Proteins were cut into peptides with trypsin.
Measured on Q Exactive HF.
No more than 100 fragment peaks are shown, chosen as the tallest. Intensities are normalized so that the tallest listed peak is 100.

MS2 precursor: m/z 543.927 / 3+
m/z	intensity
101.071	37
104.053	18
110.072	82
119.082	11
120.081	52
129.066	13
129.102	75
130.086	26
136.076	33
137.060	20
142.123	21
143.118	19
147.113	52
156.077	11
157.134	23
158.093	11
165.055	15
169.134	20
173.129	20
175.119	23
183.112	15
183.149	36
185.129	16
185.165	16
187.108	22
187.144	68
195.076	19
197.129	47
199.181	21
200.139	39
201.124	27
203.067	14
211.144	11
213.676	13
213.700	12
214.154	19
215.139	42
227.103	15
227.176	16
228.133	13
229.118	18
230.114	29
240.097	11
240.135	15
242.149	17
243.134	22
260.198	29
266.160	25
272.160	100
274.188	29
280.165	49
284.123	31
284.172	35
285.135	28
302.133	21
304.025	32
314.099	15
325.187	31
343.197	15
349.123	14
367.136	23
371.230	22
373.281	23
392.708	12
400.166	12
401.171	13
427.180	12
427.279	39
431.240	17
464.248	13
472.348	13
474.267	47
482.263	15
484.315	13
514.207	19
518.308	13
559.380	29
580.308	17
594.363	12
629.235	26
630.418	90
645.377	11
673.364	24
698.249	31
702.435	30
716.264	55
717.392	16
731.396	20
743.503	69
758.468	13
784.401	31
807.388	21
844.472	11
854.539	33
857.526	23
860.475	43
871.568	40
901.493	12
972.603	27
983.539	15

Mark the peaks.
y1+ at 147.113; y2+ at 284.172; y3+ at 431.240; y5+ at 673.364; b3+ at 367.136; b4+ at 514.207; b5+ at 629.235; b6+ at 716.264; y1-H2O+ at 129.102; y1-NH3+ at 130.086; y2-H2O+ at 266.160; y6-NH3+ at 784.401; y8-H2O+ at 983.539; b3-H2O+ at 349.123; b6-H2O+ at 698.249; imm Q at 101.071; imm H at 110.072; imm F at 120.081

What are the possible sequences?
  DNHFDSLQELFHK - 99%
Likely interfering peptide: ITQIASVLLK, 2+, precursor 543.35. Ions: b2+ at 215.139; y2+ at 260.198; b3+ at 343.197; y3+ at 373.281; y4+ at 472.348; y5+ at 559.380; y6+ at 630.418; y7+ at 743.503; y9+ at 972.603